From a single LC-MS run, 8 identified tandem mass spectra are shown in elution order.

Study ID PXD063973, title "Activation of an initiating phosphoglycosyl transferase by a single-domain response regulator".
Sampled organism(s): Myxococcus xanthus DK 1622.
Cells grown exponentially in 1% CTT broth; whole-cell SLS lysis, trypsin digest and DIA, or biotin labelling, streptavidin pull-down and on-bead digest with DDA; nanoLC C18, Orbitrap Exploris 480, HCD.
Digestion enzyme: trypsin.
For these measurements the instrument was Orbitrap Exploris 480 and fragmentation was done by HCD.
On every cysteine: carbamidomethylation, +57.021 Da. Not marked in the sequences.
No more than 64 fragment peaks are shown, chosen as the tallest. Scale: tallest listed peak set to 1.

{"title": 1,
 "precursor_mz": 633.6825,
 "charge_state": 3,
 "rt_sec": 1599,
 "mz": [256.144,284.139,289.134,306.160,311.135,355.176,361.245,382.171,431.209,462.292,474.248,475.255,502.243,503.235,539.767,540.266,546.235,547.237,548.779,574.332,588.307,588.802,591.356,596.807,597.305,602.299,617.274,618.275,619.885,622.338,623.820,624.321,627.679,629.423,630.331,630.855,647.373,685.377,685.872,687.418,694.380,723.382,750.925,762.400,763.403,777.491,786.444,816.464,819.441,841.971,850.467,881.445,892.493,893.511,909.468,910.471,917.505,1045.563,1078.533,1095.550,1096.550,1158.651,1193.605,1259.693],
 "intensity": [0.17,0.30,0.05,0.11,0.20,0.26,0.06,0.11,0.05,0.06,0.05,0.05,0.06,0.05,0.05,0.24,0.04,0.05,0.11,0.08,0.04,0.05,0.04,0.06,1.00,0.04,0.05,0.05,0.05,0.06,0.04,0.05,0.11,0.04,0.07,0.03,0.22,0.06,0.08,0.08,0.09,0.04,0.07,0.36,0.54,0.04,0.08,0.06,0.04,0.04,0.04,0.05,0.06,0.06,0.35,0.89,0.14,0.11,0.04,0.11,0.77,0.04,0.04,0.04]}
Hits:
1. QAQALQTLQTELAEAKR 99%
Monoisotopic mass: 1898.0221 Da; Matched intensity: 18%
Annotation: 311.135: b3-NH3; 382.171: b4-NH3; 574.332: y5; 622.338: b6-H2O; 627.679: precursor-H2O 3+; 685.377: y12-H2O 2+; 685.872: y12-NH3 2+; 687.418: y6; 694.380: y12 2+; 723.382: b7-H2O; 750.925: y13 2+; 786.444: y14 2+; 816.464: y7; 841.971: y15-NH3 2+; 850.467: y15 2+; 917.505: y8; 1045.563: y9; 1158.651: y10; 1259.693: y11
Probably mixed in: APWFDGGATLTK, charge 2, m/z 632.32; its peaks: 355.176: b3; 361.245: y3; 462.292: y4; 502.243: b4; 617.274: b5; 647.373: y7; 762.400: y8; 909.468: y9; 1095.550: y10

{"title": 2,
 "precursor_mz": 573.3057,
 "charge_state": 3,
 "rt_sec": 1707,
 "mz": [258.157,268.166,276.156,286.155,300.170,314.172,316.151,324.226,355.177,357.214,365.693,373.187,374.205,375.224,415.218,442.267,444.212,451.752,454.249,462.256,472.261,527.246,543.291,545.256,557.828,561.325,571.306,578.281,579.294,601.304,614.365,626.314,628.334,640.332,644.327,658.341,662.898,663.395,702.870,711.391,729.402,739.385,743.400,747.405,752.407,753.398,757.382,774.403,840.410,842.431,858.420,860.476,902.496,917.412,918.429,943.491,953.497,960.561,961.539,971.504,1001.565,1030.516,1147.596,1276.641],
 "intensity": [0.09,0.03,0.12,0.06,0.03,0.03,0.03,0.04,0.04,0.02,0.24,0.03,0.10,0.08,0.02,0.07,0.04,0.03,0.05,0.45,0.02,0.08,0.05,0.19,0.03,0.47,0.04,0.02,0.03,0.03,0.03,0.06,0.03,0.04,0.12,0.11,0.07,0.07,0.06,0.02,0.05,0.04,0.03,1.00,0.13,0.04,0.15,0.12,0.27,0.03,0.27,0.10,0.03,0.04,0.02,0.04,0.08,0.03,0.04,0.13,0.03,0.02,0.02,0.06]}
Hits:
1. DVVKEGETIWVSVEK 99%
Monoisotopic mass: 1716.8934 Da; Matched intensity: 71%
Annotation: 276.156: y2; 286.155: b5 2+; 300.170: internal IW; 314.172: b3; 316.151: internal SVE; 355.177: internal WVS-H2O; 357.214: y3-H2O; 365.693: y6-NH3 2+; 373.187: internal WVS; 374.205: y6 2+; 375.224: y3; 415.218: internal VSVE; 442.267: b4; 444.212: internal KEGE; 462.256: y4; 472.261: y8-H2O 2+; 561.325: y5; 571.306: b5; 579.294: b10 2+; 628.334: b6; 702.870: y12 2+; 729.402: y6-H2O; 743.400: y13-H2O 2+; 747.405: y6; 752.407: y13 2+; 757.382: b7; 840.410: b8-H2O; 858.420: b8; 953.497: b9-H2O; 961.539: y8; 971.504: b9; 1147.596: y10; 1276.641: y11
Probably mixed in: LNKEFTSFPLIVKPVAEGSSK, charge 4, m/z 573.57; its peaks: 578.281: y6; 774.403: y8; 902.496: y9; 1001.565: y10

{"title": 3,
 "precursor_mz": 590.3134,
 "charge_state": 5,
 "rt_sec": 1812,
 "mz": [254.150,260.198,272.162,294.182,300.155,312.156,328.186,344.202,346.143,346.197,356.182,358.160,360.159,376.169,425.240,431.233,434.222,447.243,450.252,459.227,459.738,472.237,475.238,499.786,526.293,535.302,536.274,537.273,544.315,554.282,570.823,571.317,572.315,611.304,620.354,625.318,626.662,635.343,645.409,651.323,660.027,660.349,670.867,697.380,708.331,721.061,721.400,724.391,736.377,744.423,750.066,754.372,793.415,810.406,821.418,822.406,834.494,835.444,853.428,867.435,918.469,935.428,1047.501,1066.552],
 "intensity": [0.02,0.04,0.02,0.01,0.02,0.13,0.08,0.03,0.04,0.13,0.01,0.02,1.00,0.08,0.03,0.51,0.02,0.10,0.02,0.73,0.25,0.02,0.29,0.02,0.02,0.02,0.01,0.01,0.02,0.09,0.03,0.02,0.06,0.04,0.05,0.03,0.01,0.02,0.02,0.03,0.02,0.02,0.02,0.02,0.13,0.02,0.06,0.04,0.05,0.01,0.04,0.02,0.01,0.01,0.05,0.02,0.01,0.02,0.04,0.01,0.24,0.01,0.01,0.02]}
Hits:
1. LGTAEVESALVAHETVAEAAVVGRPDDLK 90%
Monoisotopic mass: 2946.5298 Da; Matched intensity: 7%
Annotation: 254.150: b3-H2O; 260.198: y2; 272.162: b3; 450.252: y8 2+; 472.237: b5; 499.786: y9 2+; 526.293: y10-H2O 2+; 535.302: y10 2+; 570.823: y11 2+; 571.317: b6; 626.662: y18 3+; 635.343: y12 2+; 670.867: y13 2+; 697.380: y20 3+; 721.061: y21 3+; 750.066: y22 3+; 835.444: y16 2+
Probably mixed in: EAVPVDLEPLGNDQFK, charge 3, m/z 590.97; its peaks: 294.182: y2; 300.155: b3; 611.304: b6; 708.331: y6; 724.391: b7; 821.418: y7; 853.428: b8; 918.469: y8

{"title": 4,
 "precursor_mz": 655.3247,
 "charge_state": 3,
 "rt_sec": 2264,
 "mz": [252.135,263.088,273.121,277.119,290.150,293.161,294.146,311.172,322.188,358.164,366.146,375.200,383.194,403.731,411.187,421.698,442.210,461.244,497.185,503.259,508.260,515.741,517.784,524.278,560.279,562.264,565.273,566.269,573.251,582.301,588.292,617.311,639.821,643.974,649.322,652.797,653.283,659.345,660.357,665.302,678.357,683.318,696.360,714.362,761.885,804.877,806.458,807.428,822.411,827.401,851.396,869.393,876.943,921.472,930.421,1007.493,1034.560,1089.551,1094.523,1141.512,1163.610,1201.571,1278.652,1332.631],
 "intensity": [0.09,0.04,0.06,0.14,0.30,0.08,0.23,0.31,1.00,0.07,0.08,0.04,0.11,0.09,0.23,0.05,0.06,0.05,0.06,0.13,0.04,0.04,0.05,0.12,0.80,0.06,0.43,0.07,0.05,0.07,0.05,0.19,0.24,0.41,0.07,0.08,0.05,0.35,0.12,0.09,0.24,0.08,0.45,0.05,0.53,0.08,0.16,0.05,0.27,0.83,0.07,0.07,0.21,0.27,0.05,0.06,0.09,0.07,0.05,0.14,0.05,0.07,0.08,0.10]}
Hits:
1. NPVMMLDEIDKLGADFR 99%
Monoisotopic mass: 1962.9543 Da; Matched intensity: 59%
Annotation: 263.088: internal MM; 293.161: b3-H2O; 294.146: b3-NH3; 311.172: b3; 322.188: y2; 358.164: internal LDE; 403.731: y7 2+; 442.210: b4; 461.244: y8 2+; 508.260: y4; 517.784: y9 2+; 565.273: y5; 573.251: b5; 582.301: y10 2+; 617.311: y16 3+; 639.821: y11 2+; 649.322: precursor-H2O 3+; 660.357: y6-H2O; 678.357: y6; 696.360: y12 2+; 761.885: y13 2+; 806.458: y7; 827.401: y14 2+; 876.943: y15 2+; 921.472: y8; 930.421: b8; 1034.560: y9; 1141.512: b10-NH3; 1163.610: y10; 1278.652: y11
Probably mixed in: NAHSATTWSGQYVGGAEAR, charge 3, m/z 654.97; its peaks: 375.200: y3; 503.259: y5; 560.279: y6; 659.345: y7; 822.411: y8; 869.393: b8; 1007.493: y10; 1094.523: y11

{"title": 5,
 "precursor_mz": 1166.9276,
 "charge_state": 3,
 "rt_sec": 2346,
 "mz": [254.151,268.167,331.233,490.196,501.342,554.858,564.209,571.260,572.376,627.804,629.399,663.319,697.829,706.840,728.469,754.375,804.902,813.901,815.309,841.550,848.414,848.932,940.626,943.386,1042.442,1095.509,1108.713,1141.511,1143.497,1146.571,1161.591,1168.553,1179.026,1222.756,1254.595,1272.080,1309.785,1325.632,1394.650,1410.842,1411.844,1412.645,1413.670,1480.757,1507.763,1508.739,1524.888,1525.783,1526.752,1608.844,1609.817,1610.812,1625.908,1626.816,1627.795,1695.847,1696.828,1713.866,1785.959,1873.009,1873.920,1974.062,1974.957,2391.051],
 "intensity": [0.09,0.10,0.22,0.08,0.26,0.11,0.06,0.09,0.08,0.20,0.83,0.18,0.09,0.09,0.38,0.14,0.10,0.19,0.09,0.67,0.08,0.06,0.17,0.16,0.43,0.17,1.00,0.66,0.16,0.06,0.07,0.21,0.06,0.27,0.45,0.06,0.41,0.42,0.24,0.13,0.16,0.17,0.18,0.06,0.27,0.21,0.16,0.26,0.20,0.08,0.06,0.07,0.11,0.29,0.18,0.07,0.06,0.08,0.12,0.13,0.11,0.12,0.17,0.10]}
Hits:
1. (pyro)-QSYQMGHGAVVIASITSCTNTSNPAVLVGAGILAK 99%
Monoisotopic mass: 3497.7647 Da; Matched intensity: 82%
Annotation: 268.167: internal PAV; 331.233: y3; 490.196: b4; 501.342: y5; 554.858: y12 2+; 571.260: b11 2+; 572.376: y6; 627.804: b12 2+; 629.399: y7; 663.319: b13 2+; 697.829: b14-H2O 2+; 706.840: b14 2+; 728.469: y8; 754.375: b15-H2O 2+; 804.902: b16-H2O 2+; 813.901: b16 2+; 815.309: b7; 841.550: y9; 848.414: b17-H2O 2+; 940.626: y10; 943.386: b9; 1042.442: b10; 1095.509: b21 2+; 1108.713: y12; 1141.511: b11; 1222.756: y13; 1254.595: b12; 1309.785: y14; 1325.632: b13; 1394.650: b14-H2O; 1410.842: y15; 1411.844: y15 13C; 1412.645: b14; 1507.763: b15-H2O; 1508.739: b15-NH3; 1524.888: y16; 1625.908: y17; 1626.816: b16; 1695.847: b17-H2O; 1696.828: b17-NH3; 1785.959: y18; 1873.009: y19; 1974.062: y20; 2391.051: b23

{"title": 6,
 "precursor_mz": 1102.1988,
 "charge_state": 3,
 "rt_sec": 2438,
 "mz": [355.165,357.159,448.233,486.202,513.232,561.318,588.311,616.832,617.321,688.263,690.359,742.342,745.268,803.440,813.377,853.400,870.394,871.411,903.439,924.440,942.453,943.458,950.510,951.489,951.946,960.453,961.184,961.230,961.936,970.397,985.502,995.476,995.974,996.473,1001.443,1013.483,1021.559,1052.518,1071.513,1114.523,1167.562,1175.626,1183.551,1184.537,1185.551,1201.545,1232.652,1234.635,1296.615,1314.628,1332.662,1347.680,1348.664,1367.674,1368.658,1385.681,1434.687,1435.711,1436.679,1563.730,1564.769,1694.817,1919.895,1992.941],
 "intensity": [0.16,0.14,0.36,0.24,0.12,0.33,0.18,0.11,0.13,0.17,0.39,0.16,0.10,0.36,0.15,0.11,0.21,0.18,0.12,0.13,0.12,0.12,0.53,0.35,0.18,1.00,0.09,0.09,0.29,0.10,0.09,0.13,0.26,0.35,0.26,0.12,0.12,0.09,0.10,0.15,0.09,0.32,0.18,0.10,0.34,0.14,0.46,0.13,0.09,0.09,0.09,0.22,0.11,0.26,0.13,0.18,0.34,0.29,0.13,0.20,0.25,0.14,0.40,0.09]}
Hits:
1. SIPGAEASSAAAGMLAPQMESDGPGAFLELCLR 90%
Monoisotopic mass: 3303.5574 Da; Matched intensity: 67%
Annotation: 357.159: internal PQM; 448.233: y3; 486.202: internal PQME; 513.232: internal PGAEAS; 561.318: y4; 588.311: y10 2+; 616.832: y11 2+; 688.263: internal PQMESD; 690.359: y5; 803.440: y6; 853.400: b10-H2O; 871.411: b10; 924.440: b11-H2O; 942.453: b11; 943.458: b11 13C; 950.510: y7; 951.946: y17-NH3 2+; 960.453: y17 2+; 995.476: b12-H2O; 995.974: y18 2+; 996.473: y18 2+ 13C; 1013.483: b12; 1021.559: y8; 1052.518: y19 2+; 1175.626: y10; 1183.551: b14-H2O; 1201.545: b14; 1232.652: y11; 1296.615: y25 2+; 1314.628: b15; 1347.680: y12; 1367.674: b16-H2O; 1385.681: b16; 1434.687: y13; 1563.730: y14; 1694.817: y15; 1919.895: y17

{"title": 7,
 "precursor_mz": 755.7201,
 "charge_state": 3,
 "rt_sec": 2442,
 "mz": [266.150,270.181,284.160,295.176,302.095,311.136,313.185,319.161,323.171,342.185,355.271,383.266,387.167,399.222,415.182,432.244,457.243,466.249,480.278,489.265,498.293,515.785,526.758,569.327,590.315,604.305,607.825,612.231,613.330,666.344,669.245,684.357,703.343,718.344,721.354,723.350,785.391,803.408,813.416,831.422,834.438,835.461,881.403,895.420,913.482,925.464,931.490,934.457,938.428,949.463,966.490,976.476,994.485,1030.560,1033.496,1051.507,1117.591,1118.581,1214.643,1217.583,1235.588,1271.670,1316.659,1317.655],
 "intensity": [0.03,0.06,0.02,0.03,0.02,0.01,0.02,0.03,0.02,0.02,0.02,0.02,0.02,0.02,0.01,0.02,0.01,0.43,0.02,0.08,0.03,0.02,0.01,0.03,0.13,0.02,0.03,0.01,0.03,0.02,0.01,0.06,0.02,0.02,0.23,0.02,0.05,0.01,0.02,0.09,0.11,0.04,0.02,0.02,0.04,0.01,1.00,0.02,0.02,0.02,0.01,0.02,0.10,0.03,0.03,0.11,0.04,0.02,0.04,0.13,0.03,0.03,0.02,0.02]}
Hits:
1. VGLLDADFYGPSVPLMTGLGDK 99%
Monoisotopic mass: 2264.1399 Da; Matched intensity: 88%
Annotation: 266.150: internal PSV-H2O; 270.181: b3; 284.160: internal PSV; 302.095: internal DAD; 311.136: internal FY; 319.161: y3; 342.185: internal PLM; 355.271: a4; 383.266: b4; 399.222: internal GLLD; 415.182: internal LDAD; 432.244: y4; 457.243: y9-H2O 2+; 466.249: y9 2+; 480.278: b5-H2O; 489.265: y5; 498.293: b5; 515.785: y10 2+; 569.327: b6; 590.315: y6; 607.825: y12 2+; 666.344: b7-H2O; 684.357: b7; 703.343: y7-H2O; 721.354: y7; 813.416: b8-H2O; 831.422: b8; 834.438: y8; 913.482: y9-H2O; 931.490: y9; 966.490: a9; 976.476: b9-H2O; 994.485: b9; 1030.560: y10; 1033.496: b10-H2O; 1051.507: b10; 1117.591: y11; 1214.643: y12; 1217.583: b12-H2O; 1235.588: b12; 1271.670: y13; 1316.659: b13-H2O; 1317.655: b13-H2O 13C

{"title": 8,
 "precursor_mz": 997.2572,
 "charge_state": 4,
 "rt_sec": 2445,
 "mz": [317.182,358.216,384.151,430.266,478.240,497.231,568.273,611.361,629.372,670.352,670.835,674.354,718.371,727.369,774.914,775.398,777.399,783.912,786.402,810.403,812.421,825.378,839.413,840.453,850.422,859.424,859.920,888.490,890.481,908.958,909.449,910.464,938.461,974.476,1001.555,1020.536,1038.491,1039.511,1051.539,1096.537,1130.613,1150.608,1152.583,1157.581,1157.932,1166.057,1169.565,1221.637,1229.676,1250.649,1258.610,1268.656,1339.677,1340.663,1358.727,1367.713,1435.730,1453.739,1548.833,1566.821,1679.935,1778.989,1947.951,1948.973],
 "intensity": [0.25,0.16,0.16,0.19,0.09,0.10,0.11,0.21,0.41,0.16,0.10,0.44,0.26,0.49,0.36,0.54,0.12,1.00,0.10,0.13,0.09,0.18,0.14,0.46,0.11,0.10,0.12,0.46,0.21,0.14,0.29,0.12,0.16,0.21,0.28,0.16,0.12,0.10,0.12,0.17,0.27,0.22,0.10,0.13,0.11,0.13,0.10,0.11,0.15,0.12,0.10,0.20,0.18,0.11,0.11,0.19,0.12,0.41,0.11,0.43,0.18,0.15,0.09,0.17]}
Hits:
1. TTDVTGSVKLPENVEM(ox)VMPGDNIAIEVELITPVAMEK 90%
Monoisotopic mass: 3984.9986 Da; Matched intensity: 28%
Annotation: 384.151: internal PGDN; 478.240: y4; 568.273: internal PGDNIA; 674.354: y6; 775.398: y7; 777.399: b15-NH3 2+; 850.422: b16-H2O 2+; 859.424: b16 2+; 859.920: b16 2+ 13C; 888.490: y8; 908.958: b17 2+; 974.476: b18 2+; 1001.555: y9; 1130.613: y10; 1166.057: b22 2+; 1229.676: y11; 1358.727: y12; 1947.951: b18